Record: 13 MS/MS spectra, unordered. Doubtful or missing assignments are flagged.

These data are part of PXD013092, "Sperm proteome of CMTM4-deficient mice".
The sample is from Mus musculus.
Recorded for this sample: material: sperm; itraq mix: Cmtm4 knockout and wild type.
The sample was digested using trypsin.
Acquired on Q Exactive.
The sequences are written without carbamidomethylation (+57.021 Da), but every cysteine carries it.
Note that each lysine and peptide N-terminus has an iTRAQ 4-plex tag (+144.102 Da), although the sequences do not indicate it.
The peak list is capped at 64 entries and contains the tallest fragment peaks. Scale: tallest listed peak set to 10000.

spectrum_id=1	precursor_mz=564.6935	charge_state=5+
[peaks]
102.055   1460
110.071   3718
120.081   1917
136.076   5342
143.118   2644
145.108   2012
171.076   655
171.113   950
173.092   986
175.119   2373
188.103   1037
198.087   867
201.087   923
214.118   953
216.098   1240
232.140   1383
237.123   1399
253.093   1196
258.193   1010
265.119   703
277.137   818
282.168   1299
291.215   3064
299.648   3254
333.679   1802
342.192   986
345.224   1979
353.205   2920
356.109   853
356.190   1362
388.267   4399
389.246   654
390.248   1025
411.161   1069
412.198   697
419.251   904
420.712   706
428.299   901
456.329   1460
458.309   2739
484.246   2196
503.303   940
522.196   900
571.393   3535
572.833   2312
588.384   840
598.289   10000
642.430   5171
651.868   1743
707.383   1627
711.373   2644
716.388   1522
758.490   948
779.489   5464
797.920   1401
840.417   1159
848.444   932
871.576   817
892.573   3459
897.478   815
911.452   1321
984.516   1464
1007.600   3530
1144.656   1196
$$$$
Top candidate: HAMNLEAVNTYEGTHDIHALILGR 99%
Backbone bonds with an ion: 21 of 23
Identified fragments: [(175.12, "y1"), (232.14, "y2"), (345.22, "y3"), (458.31, "y4"), (571.39, "y5"), (642.43, "y6"), (779.49, "y7"), (390.25, "y7²⁺"), (892.57, "y8"), (1007.60, "y9"), (1144.66, "y10"), (572.83, "y10²⁺"), (651.87, "y12²⁺"), (716.39, "y13²⁺"), (797.92, "y14²⁺"), (848.44, "y15²⁺"), (282.17, "b1"), (353.21, "b2"), (484.25, "b3"), (598.29, "b4"), (299.65, "b4²⁺"), (711.37, "b5"), (356.19, "b5²⁺"), (840.42, "b6"), (420.71, "b6²⁺"), (911.45, "b7"), (707.38, "y13-H2O²⁺"), (412.20, "b6-NH3²⁺"), (143.12, "internal-AV-CO"), (171.11, "internal-AV"), (173.09, "internal-EA-CO"), (188.10, "internal-NT-CO"), (198.09, "internal-NT-H2O"), (201.09, "internal-EA"), (214.12, "internal-VN"), (216.10, "internal-NT"), (237.12, "internal-TY-CO"), (253.09, "internal-HD"), (265.12, "internal-TY"), (411.16, "internal-GTHD"), (102.06, "imm. E"), (110.07, "imm. H"), (136.08, "imm. Y"), (145.11, "cleaved tag")]

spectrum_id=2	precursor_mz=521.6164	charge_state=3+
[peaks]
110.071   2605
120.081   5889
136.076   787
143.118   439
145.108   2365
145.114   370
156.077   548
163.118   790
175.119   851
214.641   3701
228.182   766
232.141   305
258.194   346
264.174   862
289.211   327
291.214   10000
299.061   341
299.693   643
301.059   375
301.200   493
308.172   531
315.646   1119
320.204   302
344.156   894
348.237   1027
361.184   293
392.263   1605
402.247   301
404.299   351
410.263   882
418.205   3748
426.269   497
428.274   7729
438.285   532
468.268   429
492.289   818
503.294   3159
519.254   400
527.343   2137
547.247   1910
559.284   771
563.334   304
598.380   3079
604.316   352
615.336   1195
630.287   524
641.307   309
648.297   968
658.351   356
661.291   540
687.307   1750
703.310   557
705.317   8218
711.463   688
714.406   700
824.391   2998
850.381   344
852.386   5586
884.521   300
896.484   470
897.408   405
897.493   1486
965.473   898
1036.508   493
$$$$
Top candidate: ASDETGFIAVHK 99%
Backbone bonds with an ion: 9 of 11
Identified fragments: [(291.21, "y1"), (428.27, "y2"), (214.64, "y2²⁺"), (527.34, "y3"), (264.17, "y3²⁺"), (598.38, "y4"), (299.69, "y4²⁺"), (711.46, "y5"), (418.21, "b3"), (547.25, "b4"), (648.30, "b5"), (705.32, "b6"), (852.39, "b7"), (965.47, "b8"), (1036.51, "b9"), (410.26, "y2-H2O"), (630.29, "b5-H2O"), (687.31, "b6-H2O"), (519.25, "a4"), (824.39, "a7"), (308.17, "internal-AVH"), (110.07, "imm. H"), (120.08, "imm. F"), (145.11, "cleaved tag")]

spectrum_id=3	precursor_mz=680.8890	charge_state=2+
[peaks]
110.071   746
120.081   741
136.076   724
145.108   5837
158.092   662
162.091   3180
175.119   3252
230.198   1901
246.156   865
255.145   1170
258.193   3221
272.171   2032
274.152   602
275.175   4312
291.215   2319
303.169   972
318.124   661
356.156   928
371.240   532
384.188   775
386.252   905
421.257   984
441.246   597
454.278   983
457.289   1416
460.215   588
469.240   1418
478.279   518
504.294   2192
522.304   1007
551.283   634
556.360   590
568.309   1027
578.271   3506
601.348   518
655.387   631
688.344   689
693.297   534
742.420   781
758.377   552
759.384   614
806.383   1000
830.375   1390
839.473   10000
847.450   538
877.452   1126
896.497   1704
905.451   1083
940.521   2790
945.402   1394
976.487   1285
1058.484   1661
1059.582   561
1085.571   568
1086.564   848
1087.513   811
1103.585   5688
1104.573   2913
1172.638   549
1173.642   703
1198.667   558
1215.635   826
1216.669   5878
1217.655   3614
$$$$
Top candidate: LYTPSGNIVPR 99%
Backbone bonds with an ion: 9 of 10
Identified fragments: [(175.12, "y1"), (272.17, "y2"), (371.24, "y3"), (655.39, "y6"), (742.42, "y7"), (839.47, "y8"), (940.52, "y9"), (1103.59, "y10"), (258.19, "b1"), (421.26, "b2"), (522.30, "b3"), (877.45, "b7"), (158.09, "y1-NH3"), (255.15, "y2-NH3"), (1085.57, "y10-H2O"), (1086.56, "y10-NH3"), (504.29, "b3-H2O"), (601.35, "b4-H2O"), (230.20, "a1"), (356.16, "internal-PSGN"), (469.24, "internal-PSGNI"), (568.31, "internal-PSGNIV"), (136.08, "imm. Y"), (145.11, "cleaved tag")]

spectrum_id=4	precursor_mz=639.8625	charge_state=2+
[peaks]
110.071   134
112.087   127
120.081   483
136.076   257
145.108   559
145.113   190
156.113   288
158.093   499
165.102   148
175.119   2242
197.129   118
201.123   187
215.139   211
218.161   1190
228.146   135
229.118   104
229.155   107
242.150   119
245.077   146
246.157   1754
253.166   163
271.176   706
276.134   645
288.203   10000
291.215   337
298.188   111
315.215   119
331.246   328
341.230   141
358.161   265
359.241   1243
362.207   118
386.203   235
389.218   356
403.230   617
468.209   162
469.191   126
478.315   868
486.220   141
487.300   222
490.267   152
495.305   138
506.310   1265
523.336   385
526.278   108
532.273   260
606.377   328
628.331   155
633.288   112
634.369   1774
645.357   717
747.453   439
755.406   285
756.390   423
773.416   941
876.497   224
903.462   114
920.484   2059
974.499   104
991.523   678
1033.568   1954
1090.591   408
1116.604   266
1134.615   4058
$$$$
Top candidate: TLFQLEDLR 99%
Backbone bonds with an ion: 8 of 8
Identified fragments: [(175.12, "y1"), (288.20, "y2"), (403.23, "y3"), (532.27, "y4"), (645.36, "y5"), (773.42, "y6"), (920.48, "y7"), (1033.57, "y8"), (246.16, "b1"), (359.24, "b2"), (506.31, "b3"), (634.37, "b4"), (747.45, "b5"), (876.50, "b6"), (991.52, "b7"), (158.09, "y1-NH3"), (271.18, "y2-NH3"), (386.20, "y3-NH3"), (628.33, "y5-NH3"), (755.41, "y6-H2O"), (756.39, "y6-NH3"), (903.46, "y7-NH3"), (341.23, "b2-H2O"), (974.50, "b7-NH3"), (218.16, "a1"), (331.25, "a2"), (478.32, "a3"), (606.38, "a4"), (201.12, "internal-DL-CO"), (229.12, "internal-DL"), (242.15, "internal-QL"), (245.08, "internal-ED"), (276.13, "internal-FQ"), (358.16, "internal-LED"), (389.22, "internal-LFQ"), (486.22, "internal-QLED"), (112.09, "imm. R-NH3"), (120.08, "imm. F"), (145.11, "cleaved tag")]

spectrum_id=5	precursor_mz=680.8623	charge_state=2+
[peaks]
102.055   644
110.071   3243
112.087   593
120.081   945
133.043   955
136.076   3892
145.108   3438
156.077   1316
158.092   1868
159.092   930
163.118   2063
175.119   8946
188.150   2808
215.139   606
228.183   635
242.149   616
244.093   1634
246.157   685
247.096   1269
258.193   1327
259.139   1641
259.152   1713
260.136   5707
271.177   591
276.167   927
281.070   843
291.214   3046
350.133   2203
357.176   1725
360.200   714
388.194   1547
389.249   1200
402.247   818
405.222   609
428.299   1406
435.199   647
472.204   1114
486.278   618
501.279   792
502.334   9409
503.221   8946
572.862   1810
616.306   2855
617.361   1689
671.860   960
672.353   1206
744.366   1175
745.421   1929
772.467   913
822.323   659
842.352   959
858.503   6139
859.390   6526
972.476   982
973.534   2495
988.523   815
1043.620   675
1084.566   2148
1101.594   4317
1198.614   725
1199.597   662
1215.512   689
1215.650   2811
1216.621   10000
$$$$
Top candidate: DQDLQDILTR 99%
Backbone bonds with an ion: 9 of 9
Identified fragments: [(175.12, "y1"), (276.17, "y2"), (389.25, "y3"), (502.33, "y4"), (617.36, "y5"), (745.42, "y6"), (858.50, "y7"), (973.53, "y8"), (1101.59, "y9"), (260.14, "b1"), (388.19, "b2"), (503.22, "b3"), (616.31, "b4"), (744.37, "b5"), (859.39, "b6"), (972.48, "b7"), (158.09, "y1-NH3"), (259.14, "y2-NH3"), (1084.57, "y9-NH3"), (360.20, "a2"), (671.86, "precursor-H2O²⁺"), (672.35, "precursor-NH3²⁺"), (215.14, "internal-LT"), (242.15, "internal-LQ"), (244.09, "internal-QD"), (357.18, "internal-QDL"), (472.20, "internal-DLQD"), (112.09, "imm. R-NH3"), (145.11, "cleaved tag")]

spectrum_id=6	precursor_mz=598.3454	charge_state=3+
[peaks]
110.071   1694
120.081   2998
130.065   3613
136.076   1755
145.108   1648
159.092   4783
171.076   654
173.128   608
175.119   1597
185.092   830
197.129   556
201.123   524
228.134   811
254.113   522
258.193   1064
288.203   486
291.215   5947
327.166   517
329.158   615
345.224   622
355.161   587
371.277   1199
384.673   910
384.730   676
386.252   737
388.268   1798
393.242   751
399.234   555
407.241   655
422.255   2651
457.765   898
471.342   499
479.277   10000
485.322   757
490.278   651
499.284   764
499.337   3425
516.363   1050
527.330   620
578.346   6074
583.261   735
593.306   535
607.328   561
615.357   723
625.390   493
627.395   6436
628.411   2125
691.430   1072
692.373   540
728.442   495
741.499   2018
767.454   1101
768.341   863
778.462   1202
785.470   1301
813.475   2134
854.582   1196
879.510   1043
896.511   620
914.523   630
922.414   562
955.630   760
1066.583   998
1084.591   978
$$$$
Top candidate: ILQQWTTSLVGMK 99%
Backbone bonds with an ion: 12 of 12
Identified fragments: [(291.22, "y1"), (422.26, "y2"), (479.28, "y3"), (578.35, "y4"), (691.43, "y5"), (778.46, "y6"), (879.51, "y7"), (258.19, "b1"), (371.28, "b2"), (499.34, "b3"), (627.40, "b4"), (813.48, "b5"), (914.52, "b6"), (896.51, "b6-H2O"), (1084.59, "b8-H2O"), (471.34, "a3"), (173.13, "internal-SL-CO"), (201.12, "internal-SL"), (159.09, "imm. W"), (145.11, "cleaved tag")]

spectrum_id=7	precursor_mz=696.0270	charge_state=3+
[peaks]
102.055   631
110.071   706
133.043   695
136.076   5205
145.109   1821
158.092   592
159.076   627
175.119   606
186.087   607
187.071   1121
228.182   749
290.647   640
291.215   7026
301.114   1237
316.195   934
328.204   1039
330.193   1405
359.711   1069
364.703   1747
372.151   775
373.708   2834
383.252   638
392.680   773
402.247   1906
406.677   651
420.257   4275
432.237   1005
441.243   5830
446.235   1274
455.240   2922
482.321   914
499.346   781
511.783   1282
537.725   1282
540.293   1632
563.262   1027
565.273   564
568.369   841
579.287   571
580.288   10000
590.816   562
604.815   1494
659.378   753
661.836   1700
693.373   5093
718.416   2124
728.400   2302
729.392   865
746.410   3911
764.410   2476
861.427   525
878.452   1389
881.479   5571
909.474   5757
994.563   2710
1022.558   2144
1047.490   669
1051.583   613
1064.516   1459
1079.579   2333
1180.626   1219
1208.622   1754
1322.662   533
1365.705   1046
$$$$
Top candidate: RVVCSYLGENALCEK 99%
Backbone bonds with an ion: 12 of 14
Identified fragments: [(291.22, "y1"), (420.26, "y2"), (580.29, "y3"), (290.65, "y3²⁺"), (693.37, "y4"), (764.41, "y5"), (878.45, "y6"), (1064.52, "y8"), (499.35, "b3"), (659.38, "b4"), (330.19, "b4²⁺"), (746.41, "b5"), (373.71, "b5²⁺"), (909.47, "b6"), (455.24, "b6²⁺"), (1022.56, "b7"), (511.78, "b7²⁺"), (1079.58, "b8"), (540.29, "b8²⁺"), (1208.62, "b9"), (604.82, "b9²⁺"), (1322.66, "b10"), (661.84, "b10²⁺"), (402.25, "y2-H2O"), (563.26, "y3-NH3"), (861.43, "y6-NH3"), (1047.49, "y8-NH3"), (383.25, "b2-NH3"), (482.32, "b3-NH3"), (728.40, "b5-H2O"), (364.70, "b5-H2O²⁺"), (446.24, "b6-H2O²⁺"), (718.42, "a5"), (881.48, "a6"), (994.56, "a7"), (1051.58, "a8"), (1180.63, "a9"), (158.09, "internal-NA-CO"), (159.08, "internal-GE-CO"), (186.09, "internal-NA"), (187.07, "internal-GE"), (301.11, "internal-GEN"), (372.15, "internal-GENA"), (102.06, "imm. E"), (133.04, "imm. C(cam)"), (136.08, "imm. Y"), (145.11, "cleaved tag")]

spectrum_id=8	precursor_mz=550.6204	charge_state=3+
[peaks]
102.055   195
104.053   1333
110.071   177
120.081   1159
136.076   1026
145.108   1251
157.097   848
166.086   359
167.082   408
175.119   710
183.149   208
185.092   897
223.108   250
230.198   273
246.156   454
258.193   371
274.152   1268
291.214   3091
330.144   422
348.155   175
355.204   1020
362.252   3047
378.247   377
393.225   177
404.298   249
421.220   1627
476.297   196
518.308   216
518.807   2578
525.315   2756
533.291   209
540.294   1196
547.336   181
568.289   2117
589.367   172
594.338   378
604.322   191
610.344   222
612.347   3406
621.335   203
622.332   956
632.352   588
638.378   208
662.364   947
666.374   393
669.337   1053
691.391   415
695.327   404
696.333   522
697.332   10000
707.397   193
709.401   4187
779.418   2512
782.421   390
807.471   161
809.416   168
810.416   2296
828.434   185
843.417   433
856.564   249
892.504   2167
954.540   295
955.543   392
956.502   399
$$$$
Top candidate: EFFEIMPSYAK 99%
Backbone bonds with an ion: 10 of 10
Identified fragments: [(291.21, "y1"), (362.25, "y2"), (525.32, "y3"), (612.35, "y4"), (709.40, "y5"), (355.20, "y5²⁺"), (274.15, "b1"), (421.22, "b2"), (568.29, "b3"), (697.33, "b4"), (810.42, "b5"), (594.34, "y4-H2O"), (691.39, "y5-H2O"), (246.16, "a1"), (393.23, "a2"), (540.29, "a3"), (669.34, "a4"), (782.42, "a5"), (157.10, "internal-PS-CO"), (167.08, "internal-PS-H2O"), (185.09, "internal-PS"), (330.14, "internal-PSY-H2O"), (348.16, "internal-PSY"), (102.06, "imm. E"), (104.05, "imm. M"), (120.08, "imm. F"), (136.08, "imm. Y"), (145.11, "cleaved tag")]

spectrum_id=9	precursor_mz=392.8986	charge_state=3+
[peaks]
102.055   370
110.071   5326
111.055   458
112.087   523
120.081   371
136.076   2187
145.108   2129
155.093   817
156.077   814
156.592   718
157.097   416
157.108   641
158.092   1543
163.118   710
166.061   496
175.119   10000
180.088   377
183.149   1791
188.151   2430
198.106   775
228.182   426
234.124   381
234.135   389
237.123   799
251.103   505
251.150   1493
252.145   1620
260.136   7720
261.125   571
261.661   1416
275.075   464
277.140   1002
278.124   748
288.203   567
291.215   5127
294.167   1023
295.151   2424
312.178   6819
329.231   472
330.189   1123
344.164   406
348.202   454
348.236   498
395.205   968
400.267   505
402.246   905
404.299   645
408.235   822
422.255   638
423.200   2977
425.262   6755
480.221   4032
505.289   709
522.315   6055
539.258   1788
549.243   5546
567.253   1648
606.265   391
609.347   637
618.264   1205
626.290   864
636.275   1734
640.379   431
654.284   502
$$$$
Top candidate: ALAENSGVK 45%
Identified fragments: [(291.22, "y1"), (329.23, "b2"), (400.27, "b3"), (188.15, "a1"), (102.06, "imm. E"), (145.11, "cleaved tag")]

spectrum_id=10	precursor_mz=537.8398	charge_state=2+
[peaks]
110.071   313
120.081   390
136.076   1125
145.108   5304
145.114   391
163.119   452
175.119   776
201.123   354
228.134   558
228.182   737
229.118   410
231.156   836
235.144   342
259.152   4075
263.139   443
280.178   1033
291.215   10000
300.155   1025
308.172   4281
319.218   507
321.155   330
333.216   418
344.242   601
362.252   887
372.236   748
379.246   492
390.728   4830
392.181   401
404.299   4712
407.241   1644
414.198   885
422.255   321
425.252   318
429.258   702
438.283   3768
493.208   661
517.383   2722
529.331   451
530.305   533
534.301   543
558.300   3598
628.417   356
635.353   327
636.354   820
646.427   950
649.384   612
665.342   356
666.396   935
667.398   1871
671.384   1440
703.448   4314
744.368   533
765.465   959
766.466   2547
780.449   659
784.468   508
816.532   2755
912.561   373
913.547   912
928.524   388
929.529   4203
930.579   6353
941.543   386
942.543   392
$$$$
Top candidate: NLGEILK 98%
Backbone bonds with an ion: 6 of 6
Identified fragments: [(291.22, "y1"), (404.30, "y2"), (517.38, "y3"), (646.43, "y4"), (703.45, "y5"), (816.53, "y6"), (259.15, "b1"), (372.24, "b2"), (429.26, "b3"), (558.30, "b4"), (671.38, "b5"), (784.47, "b6"), (628.42, "y4-H2O"), (231.16, "a1"), (344.24, "a2"), (530.31, "a4"), (529.33, "precursor-NH3²⁺"), (300.16, "internal-LGE"), (145.11, "cleaved tag")]

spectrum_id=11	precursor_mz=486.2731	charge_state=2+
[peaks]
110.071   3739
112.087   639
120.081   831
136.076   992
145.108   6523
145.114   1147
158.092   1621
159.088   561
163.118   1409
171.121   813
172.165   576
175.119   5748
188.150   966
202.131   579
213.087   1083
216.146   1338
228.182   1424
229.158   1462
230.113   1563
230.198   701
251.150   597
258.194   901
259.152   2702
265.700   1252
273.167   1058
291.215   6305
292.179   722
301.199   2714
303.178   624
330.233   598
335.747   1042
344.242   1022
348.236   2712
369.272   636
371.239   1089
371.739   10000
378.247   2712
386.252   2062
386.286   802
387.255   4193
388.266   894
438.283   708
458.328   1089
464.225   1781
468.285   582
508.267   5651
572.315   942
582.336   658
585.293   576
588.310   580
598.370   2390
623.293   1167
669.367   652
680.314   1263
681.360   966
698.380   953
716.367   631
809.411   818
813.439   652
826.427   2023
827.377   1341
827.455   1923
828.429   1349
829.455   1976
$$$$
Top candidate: GTSSFGK 90%
Backbone bonds with an ion: 5 of 6
Identified fragments: [(291.22, "y1"), (348.24, "y2"), (582.34, "y4"), (669.37, "y5"), (202.13, "b1"), (303.18, "b2"), (120.08, "imm. F"), (145.11, "cleaved tag")]

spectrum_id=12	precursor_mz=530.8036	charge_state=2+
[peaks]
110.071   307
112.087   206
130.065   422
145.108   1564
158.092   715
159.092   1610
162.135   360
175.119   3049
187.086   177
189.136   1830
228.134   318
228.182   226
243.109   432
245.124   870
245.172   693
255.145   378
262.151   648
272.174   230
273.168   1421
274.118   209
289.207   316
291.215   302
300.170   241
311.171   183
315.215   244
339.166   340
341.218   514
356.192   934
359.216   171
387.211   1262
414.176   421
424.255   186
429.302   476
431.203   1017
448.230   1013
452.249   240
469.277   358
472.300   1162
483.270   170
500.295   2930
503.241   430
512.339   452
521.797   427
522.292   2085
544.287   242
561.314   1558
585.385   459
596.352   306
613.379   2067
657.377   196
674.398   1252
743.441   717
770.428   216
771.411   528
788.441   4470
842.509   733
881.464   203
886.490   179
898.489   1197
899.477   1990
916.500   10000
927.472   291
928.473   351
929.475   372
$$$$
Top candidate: QNLLWSR 99%
Backbone bonds with an ion: 6 of 6
Identified fragments: [(175.12, "y1"), (262.15, "y2"), (448.23, "y3"), (561.31, "y4"), (674.40, "y5"), (788.44, "y6"), (273.17, "b1"), (387.21, "b2"), (500.30, "b3"), (613.38, "b4"), (886.49, "b6"), (158.09, "y1-NH3"), (245.12, "y2-NH3"), (431.20, "y3-NH3"), (544.29, "y4-NH3"), (657.38, "y5-NH3"), (770.43, "y6-H2O"), (771.41, "y6-NH3"), (483.27, "b3-NH3"), (596.35, "b4-NH3"), (245.17, "a1"), (359.22, "a2"), (472.30, "a3"), (585.39, "a4"), (521.80, "precursor-H2O²⁺"), (522.29, "precursor-NH3²⁺"), (228.13, "internal-NL"), (272.17, "internal-LW-CO"), (274.12, "internal-WS"), (300.17, "internal-LW"), (341.22, "internal-NLL"), (112.09, "imm. R-NH3"), (159.09, "imm. W"), (145.11, "cleaved tag")]

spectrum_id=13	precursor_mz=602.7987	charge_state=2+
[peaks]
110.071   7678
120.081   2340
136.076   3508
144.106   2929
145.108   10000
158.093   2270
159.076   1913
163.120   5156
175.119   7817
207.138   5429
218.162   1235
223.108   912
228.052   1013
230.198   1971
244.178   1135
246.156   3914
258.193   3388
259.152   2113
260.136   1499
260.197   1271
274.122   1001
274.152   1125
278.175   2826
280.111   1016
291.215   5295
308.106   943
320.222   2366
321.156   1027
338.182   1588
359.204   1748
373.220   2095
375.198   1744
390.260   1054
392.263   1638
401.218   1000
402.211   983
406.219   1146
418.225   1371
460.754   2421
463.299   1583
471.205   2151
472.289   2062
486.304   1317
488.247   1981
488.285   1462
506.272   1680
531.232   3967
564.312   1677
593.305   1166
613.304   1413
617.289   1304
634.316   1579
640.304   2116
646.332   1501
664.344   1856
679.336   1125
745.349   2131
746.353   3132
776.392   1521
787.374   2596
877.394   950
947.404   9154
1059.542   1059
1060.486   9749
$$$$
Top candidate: ICFSQSYR 99%
Backbone bonds with an ion: 5 of 7
Identified fragments: [(175.12, "y1"), (338.18, "y2"), (640.30, "y5"), (787.37, "y6"), (947.40, "y7"), (258.19, "b1"), (418.23, "b2"), (158.09, "y1-NH3"), (321.16, "y2-NH3"), (634.32, "b4-H2O"), (230.20, "a1"), (120.08, "imm. F"), (136.08, "imm. Y"), (145.11, "cleaved tag")]